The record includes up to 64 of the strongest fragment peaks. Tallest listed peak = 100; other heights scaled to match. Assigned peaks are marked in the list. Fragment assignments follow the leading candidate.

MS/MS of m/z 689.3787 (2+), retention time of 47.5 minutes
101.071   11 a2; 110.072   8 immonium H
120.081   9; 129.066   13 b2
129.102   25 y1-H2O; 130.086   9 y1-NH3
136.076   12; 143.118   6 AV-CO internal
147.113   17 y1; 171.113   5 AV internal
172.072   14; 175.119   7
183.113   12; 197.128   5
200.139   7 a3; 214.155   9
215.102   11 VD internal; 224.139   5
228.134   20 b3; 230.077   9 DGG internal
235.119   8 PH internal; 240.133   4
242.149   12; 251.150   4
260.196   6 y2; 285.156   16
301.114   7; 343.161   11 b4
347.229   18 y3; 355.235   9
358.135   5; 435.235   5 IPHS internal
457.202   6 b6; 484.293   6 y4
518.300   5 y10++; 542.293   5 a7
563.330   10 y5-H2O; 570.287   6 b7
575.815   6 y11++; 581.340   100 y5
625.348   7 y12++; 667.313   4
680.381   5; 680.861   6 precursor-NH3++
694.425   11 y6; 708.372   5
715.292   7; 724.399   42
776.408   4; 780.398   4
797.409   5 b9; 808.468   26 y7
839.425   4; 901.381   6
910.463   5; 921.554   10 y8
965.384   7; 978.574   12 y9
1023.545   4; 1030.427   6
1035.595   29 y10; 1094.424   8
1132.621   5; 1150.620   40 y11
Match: GAVDGGLNIPHSLK
P(correct): 99%
Mods: none | Molecular formula: C60H100N18O19 | Calculated mass: 1376.7412 Da | Precursor error: +1.2 ppm | Intensity explained: 66% | Cleavages seen: 12 of 13 | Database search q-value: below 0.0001 | From protein: Large ribosomal subunit protein uL18 (A0A7M7GB40) | Position in protein: 165-178 | Measured neutral mass: 1376.743 Da
Apparently also in the isolation window: NGLESYC[Carbamidomethyl]FNM[Oxidation]K [z=2] - b2 172.072, b3 285.156, y5 715.292, y7 965.384, y8 1094.424

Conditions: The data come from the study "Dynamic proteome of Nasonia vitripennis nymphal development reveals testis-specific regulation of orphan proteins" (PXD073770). Source organism: Nasonia vitripennis. The peptides come from proteins digested with trypsin. Spectra from Q Exactive HF.